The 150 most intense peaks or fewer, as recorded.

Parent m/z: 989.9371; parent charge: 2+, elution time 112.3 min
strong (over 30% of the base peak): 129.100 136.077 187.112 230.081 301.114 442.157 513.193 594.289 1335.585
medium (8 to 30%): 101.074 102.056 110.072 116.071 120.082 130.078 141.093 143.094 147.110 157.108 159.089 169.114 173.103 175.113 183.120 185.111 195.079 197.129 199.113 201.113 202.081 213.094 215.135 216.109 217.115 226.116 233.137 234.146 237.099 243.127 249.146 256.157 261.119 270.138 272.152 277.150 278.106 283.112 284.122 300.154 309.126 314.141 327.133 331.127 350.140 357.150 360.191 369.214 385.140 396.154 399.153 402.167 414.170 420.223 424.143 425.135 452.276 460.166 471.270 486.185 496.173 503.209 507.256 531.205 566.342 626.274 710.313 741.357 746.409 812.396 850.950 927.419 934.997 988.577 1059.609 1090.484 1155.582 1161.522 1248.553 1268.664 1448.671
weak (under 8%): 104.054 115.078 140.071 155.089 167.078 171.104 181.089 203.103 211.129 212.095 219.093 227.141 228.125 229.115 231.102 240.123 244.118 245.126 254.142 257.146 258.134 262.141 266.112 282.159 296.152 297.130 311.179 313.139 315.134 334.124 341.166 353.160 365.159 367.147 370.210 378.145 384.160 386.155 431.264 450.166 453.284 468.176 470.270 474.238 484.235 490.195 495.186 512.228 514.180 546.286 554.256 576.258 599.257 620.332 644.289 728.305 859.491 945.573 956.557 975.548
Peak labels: 234.146 y(2) +SK, 420.223 y(3) +W, 507.256 y(4) +S, 594.289 y(5) +S, 741.357 y(6) +F, 812.396 y(7) +A, 927.419 y(8) +D, 1090.484 y(9) +Y, 1161.522 y(10) +A, 1248.553 y(11) +S, 1335.585 y(12) +S, 1448.671 y(13) +I, 460.166 b(4), 531.205 b(5) +A, 644.289 b(6) +I, 327.133 b(3)-H2O, 442.157 b(4)-H2O, 513.193 b(5)-H2O, 514.180 b(5)-NH3, 626.274 b(6)-H2O, 102.056 a(1), 203.103 a(2), 503.209 a(5), 300.154 DAI internal, 301.114 NDA internal, 331.127 TND internal, 120.082 F immonium, 136.077 Y immonium
Likeliest peptide: ETNDAISSAYDAFSSWSK
Probability correct: 99%
Calculated monoisotopic mass: 1977.8592 Da
Precursor error: +0.2 ppm
Cleavages seen: 13 of 17
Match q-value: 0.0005
Neutral mass: 1977.860 Da

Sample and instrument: Taxon: Solanum tuberosum. The sample: material: tuber tissue. Cleaved with trypsin. MS/MS acquired on Q Exactive.